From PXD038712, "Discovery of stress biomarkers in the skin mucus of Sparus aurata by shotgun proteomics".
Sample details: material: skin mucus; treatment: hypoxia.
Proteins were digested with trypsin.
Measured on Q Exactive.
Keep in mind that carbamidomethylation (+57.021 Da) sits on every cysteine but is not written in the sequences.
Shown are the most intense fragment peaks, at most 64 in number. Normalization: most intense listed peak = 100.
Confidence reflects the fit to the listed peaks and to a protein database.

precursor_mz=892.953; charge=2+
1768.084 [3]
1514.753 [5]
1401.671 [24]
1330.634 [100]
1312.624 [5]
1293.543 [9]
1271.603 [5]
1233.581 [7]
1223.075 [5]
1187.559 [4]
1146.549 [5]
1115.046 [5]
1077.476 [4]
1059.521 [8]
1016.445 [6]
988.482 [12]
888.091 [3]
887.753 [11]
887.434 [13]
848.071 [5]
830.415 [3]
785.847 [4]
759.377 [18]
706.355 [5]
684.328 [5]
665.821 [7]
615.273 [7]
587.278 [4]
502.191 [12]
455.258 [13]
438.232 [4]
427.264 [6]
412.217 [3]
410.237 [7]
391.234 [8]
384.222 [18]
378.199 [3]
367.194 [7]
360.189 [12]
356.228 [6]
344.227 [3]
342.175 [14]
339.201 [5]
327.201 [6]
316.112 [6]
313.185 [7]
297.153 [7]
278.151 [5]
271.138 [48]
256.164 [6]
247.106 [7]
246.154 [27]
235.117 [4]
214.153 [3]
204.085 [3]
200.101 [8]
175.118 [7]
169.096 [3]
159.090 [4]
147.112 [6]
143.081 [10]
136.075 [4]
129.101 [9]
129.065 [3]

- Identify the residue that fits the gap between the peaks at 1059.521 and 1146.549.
  The distance between the peaks is 87.028, which fits the residue mass of serine (S), 87.032.

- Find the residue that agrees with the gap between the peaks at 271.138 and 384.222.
  The match is leucine or isoleucine (L/I): gap 113.084, residue mass 113.084.

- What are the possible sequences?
  AAQIAPSSATGAPAVMDAR (confidence 99%)

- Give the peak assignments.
  1330.634 y14, 271.138 b3, 246.154 y2, 1401.671 y15, 384.222 b4, 759.377 y7, 887.434 y9, 455.258 b5, 988.482 y10, 143.081 b2, 1059.521 y11, 200.101 int. AQ, 367.194 b4-NH3, 665.821 y14(2+), 1233.581 y13, 175.118 y1, 313.185 int. AQI, 410.237 int. QIAP, 297.153 int. GAPA, 356.228 a4, 427.264 a5, 1146.549 y12, 1514.753 y16, 339.201 int. APAV, 1312.624 y14-H2O, 438.232 b5-NH3, 830.415 y8, 169.096 int. AP, 129.065 int. GA